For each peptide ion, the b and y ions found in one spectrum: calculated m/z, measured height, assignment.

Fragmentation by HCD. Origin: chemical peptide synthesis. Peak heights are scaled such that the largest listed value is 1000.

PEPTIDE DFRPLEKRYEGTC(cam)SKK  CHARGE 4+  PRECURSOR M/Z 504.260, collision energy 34
<pre>
(147.113 1000) <y1>
(210.106 61) <b3++>
(261.639 132) <y4++>
(263.103 60) <b2>
(275.208 247) <y2>
(312.163 59) <y5++>
(362.240 268) <y3>
(419.204 423) <b3>
(419.552 80) <y10+++>
(464.574 105) <b11+++>
(498.256 132) <b12+++>
(500.261 571) <y12+++>
(516.257 78) <b4>
(521.793 128) <b8++>
(522.270 408) <y4>
(564.777 157) <y9++>
(584.646 273) <y14+++>
(623.309 256) <b15+++>
(623.318 256) <y5>
(628.824 297) <y10++>
(633.668 188) <y15+++>
(667.846 115) <b10++>
(680.340 203) <y6>
(693.346 290) <y11++>
(696.357 206) <b11++>
(746.881 99) <b12++>
(758.383 172) <b6>
</pre>

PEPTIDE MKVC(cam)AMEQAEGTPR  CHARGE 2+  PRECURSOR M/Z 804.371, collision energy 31
<pre>
(175.119 68) <y1>
(260.143 627) <b2>
(272.172 267) <y2>
(359.211 583) <b3>
(373.219 49) <y3>
(430.241 339) <y4>
(519.242 93) <b4>
(559.283 150) <y5>
(590.279 119) <b5>
(618.265 30) <b11++>
(625.269 39) <y11++>
(630.321 235) <y6>
(674.803 20) <y12++>
(721.319 81) <b6>
(738.850 298) <y13++>
(758.379 312) <y7>
(850.362 58) <b7>
(887.422 423) <y8>
(978.421 31) <b8>
(1018.462 522) <y9>
(1049.458 40) <b9>
(1089.499 553) <y10>
(1178.500 43) <b10>
(1235.522 22) <b11>
(1249.530 1000) <y11>
(1336.569 58) <b12>
(1348.598 797) <y12>
(1476.693 23) <y13>
</pre>

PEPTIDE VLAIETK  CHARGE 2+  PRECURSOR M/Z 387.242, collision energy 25
<pre>
(147.113 36) <y1>
(213.160 236) <b2>
(248.160 130) <y2>
(284.197 35) <b3>
(337.708 25) <y6++>
(377.203 44) <y3>
(490.287 94) <y4>
(561.324 1000) <y5>
(674.408 313) <y6>
</pre>